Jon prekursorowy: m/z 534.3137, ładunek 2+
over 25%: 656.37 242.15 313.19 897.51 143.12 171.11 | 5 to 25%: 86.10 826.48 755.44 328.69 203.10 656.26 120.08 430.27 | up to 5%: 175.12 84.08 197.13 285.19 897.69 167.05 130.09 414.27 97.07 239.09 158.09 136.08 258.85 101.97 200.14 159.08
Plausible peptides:
1. AVAAVPELAAR [99%]
Modified residues: none | Theoretical neutral mass: 1066.6135 Da | Share of listed intensity explained: 86% | Cleavages seen: 6 of 10 | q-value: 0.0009 | Protein's organism: Chlamydomonas reinhardtii | Neutral mass: 1066.613 Da | Residues the ladder does not order: A1-V2, P6-E7, L8-A10
Peak labels: 175.12: y1, 430.27: y4, 656.37: y6, 328.69: y6++, 755.44: y7, 826.48: y8, 897.51: y9, 171.11: b2, 242.15: b3, 313.19: b4, 158.09: y1-NH3, 143.12: a2, 285.19: a4, 197.13: int VP, 86.10: imm(L/I)

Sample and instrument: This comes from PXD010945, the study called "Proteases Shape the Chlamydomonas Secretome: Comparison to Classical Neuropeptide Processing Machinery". Species of origin: Chlamydomonas reinhardtii. Sample conditions: material: soluble secretome of mating gametes; extract: SDS-PAGE gel slice, tryptic digest. The digestion used trypsin. MS/MS acquired on Orbitrap Fusion.